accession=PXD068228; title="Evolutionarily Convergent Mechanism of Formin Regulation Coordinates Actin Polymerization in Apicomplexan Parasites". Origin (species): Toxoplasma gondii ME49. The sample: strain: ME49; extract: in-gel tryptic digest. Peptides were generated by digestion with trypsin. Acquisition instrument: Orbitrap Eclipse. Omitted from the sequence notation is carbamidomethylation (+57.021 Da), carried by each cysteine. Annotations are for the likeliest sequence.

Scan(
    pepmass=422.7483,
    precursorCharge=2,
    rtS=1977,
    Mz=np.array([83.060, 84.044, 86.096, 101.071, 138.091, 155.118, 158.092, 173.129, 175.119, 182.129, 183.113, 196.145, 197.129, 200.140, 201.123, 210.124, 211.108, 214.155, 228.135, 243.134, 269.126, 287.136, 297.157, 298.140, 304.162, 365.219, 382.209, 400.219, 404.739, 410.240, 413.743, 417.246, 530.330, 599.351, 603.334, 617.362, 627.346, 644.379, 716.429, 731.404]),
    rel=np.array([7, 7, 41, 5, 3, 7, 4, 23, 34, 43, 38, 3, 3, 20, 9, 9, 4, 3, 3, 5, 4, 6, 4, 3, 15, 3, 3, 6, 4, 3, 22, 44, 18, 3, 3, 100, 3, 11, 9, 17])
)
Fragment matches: 175.119 [y1 +R]; 304.162 [y2 +E]; 417.246 [y3 +L]; 530.330 [y4 +L]; 617.362 [y5 +S]; 716.429 [y6 +V]; 228.135 [b2 +QV]; 158.092 [y1-NH3]; 287.136 [y2-NH3]; 400.219 [y3-NH3]; 599.351 [y5-H2O]; 210.124 [b2-H2O]; 211.108 [b2-NH3]; 297.157 [b3-H2O]; 298.140 [b3-NH3]; 410.240 [b4-H2O]; 101.071 [a1]; 200.140 [a2]; 413.743 [precursor-H2O 2+]; 173.129 [int. SL-CO]; 183.113 [int. SL-H2O]; 201.123 [int. SL]; 243.134 [int. LE]; 84.044 [Imm-E-H2O]; 86.096 [Imm-L/I]
Suggested sequence: QVSLLER (almost certain)
Calculated mass: 843.4814 Da; Matched intensity: 79%; Backbone bonds with an ion: 6 of 6; Source protein: TMEM205-like domain-containing protein (TGME49_209720, A0A125YSM4); Protein positions: 140-146; Neutral mass: 843.482 Da; Order not fixed by the main ion series: none